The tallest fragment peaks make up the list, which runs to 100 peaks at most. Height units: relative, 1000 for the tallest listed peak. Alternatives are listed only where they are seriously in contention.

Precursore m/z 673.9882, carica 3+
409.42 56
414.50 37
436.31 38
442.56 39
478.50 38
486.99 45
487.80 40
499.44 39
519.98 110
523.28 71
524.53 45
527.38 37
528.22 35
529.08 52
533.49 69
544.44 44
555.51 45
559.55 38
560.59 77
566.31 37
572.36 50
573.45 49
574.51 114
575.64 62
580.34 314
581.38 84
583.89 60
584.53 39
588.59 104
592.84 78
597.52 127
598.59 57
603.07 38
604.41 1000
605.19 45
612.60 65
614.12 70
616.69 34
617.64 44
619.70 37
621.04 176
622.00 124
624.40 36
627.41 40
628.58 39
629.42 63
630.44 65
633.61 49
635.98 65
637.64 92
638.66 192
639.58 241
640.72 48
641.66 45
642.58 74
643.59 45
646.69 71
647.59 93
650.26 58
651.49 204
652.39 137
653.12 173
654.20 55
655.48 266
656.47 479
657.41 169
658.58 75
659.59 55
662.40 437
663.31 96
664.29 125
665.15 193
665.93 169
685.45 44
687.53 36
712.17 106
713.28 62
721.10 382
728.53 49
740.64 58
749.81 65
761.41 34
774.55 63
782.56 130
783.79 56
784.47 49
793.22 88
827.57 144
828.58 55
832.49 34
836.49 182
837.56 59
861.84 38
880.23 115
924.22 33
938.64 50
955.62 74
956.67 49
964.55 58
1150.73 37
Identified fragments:
- y3, 436.31
- y4, 523.28
- y5, 580.34
- y6, 651.49
- y8, 836.49
- y9, 964.55
- y12^2+, 597.52
- b6, 629.42
- b7, 728.53
- b8, 827.57
- b10, 955.62
- b15^2+, 721.10
- b17^2+, 793.22
- b18^2+, 880.23
- y12-18^2+, 588.59
- b11-18^2+, 519.98
- b15-18^2+, 712.17
- y5 isotope, 581.38
- b8 isotope, 828.58
- y8 isotope, 837.56
- b10 isotope, 956.67
Peptide candidates:
  DGNKVDVVGATQGQAGSC[Propionamide]SR | 85%
Modifications: propionamide on C18
Elemental formula: C79H134N28O32S
Cleavages seen: 11 of 19
Protein match: Eukaryotic translation initiation factor 4B (Eif4b, Q8BGD9)
Residues: 526-545

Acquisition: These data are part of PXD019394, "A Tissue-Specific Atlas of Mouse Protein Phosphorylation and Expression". Sampled organism(s): Mus musculus. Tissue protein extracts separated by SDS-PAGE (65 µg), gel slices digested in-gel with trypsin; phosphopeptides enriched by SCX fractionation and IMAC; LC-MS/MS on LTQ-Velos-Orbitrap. Experimental condition: run type: fraction series; material: brain; extract: whole proteome, in-gel tryptic digest; fraction: 6. Digestion: trypsin. MS2 fragmentation method: CID. Expect fragment mass errors of up to 0.5 m/z.